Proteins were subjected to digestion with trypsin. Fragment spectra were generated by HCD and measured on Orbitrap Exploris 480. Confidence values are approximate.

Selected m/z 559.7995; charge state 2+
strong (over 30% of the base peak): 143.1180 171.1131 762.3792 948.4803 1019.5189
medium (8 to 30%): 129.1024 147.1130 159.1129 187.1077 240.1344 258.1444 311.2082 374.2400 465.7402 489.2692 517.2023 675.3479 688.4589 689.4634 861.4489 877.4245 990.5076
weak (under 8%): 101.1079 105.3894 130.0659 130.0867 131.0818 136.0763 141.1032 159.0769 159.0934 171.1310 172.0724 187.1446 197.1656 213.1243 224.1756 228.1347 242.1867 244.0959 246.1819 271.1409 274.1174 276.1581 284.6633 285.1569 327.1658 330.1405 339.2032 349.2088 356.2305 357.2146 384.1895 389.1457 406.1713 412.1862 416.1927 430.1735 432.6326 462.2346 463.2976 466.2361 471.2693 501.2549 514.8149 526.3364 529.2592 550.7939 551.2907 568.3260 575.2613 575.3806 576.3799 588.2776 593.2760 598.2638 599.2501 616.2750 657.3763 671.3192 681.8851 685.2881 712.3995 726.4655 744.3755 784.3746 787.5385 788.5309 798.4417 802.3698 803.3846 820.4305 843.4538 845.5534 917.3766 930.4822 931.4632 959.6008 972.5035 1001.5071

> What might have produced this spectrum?
1) VASVSWDQVK (confidence 99%)

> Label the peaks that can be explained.
101.1079  imm(K)
129.1024  y1-H2O
130.0867  y1-NH3
131.0818  AS-CO internal
143.1180  a2
147.1130  y1
159.0769  AS internal
159.0934  imm(W)
159.1129  SV-CO internal
171.1131  b2
187.1077  SV internal
228.1347  QV internal
240.1344  b3-H2O
246.1819  y2
258.1444  b3
274.1174  SW internal
339.2032  b4-H2O
356.2305  y3-H2O
357.2146  b4
374.2400  y3
389.1457  SWD internal
430.1735  WDQ internal
465.7402  y8-H2O(2+)
489.2692  y4
501.2549  y9-H2O(2+)
517.2023  SWDQ internal
550.7939  prec-H2O(2+)
675.3479  y5
744.3755  y6-H2O
762.3792  y6
861.4489  y7
948.4803  y8
1001.5071  y9-H2O
1019.5189  y9
Further peaks fit a co-eluting peptide: KLGNIMWEK, 2+, precursor 559.81. Ions: b2 242.1867, y2 276.1581, y3 462.2346, b5 526.3364, y4 593.2760, b6 657.3763, b7 843.4538, y7 877.4245, b8 972.5035, y8 990.5076